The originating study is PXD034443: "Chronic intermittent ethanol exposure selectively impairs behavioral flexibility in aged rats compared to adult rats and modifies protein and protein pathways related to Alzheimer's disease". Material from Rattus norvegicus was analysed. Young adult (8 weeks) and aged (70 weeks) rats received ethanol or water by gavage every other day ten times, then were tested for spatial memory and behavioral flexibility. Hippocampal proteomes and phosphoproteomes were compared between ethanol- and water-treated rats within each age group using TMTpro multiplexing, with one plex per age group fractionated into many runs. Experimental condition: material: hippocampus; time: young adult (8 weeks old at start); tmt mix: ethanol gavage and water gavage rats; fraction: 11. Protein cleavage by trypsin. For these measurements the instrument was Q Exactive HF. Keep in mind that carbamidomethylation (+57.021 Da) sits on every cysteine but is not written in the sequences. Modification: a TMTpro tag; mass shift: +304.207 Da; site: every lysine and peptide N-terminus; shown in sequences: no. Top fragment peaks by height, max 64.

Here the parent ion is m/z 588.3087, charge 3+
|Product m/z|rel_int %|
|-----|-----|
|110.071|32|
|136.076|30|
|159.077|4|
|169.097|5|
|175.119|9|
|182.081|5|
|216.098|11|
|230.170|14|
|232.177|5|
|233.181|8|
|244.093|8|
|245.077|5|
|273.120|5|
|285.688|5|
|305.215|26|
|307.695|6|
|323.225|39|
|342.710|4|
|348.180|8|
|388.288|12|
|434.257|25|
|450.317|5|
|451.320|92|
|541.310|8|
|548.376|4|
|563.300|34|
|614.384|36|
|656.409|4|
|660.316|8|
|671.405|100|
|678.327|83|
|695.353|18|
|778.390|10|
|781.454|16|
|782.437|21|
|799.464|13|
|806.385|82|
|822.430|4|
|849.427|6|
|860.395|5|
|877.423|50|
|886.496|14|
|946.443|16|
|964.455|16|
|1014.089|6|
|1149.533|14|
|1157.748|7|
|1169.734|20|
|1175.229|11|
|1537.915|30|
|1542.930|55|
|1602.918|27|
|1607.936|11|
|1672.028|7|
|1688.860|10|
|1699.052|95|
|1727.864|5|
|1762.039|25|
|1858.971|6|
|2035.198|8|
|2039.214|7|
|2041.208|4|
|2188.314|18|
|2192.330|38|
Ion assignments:
136.076  imm Y
159.077  int. AS
216.098  int. SQ
244.093  int. DQ
245.077  int. ED
273.120  int. SQG
305.215  whole tag
307.695  y2++
434.257  b1
451.320  y1
563.300  b2
614.384  y2
660.316  b3-H2O
671.405  y3
678.327  b3
778.390  a4
781.454  y4-H2O
782.437  y4-NH3
799.464  y4
806.385  b4
849.427  a5
860.395  b5-NH3
877.423  b5
886.496  y5
946.443  b6-H2O
964.455  b6
1149.533  b8
Best candidate: EEDQASQGYK [99%]
Modifications: only the fixed ones
Formula: C63[13C]14H121N15[15N]4O27
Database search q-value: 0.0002
Protein: Rho GTPase-activating protein 35 (Arhgap35, P81128)
Protein positions: 1190-1199
Residues whose order the peaks leave open: none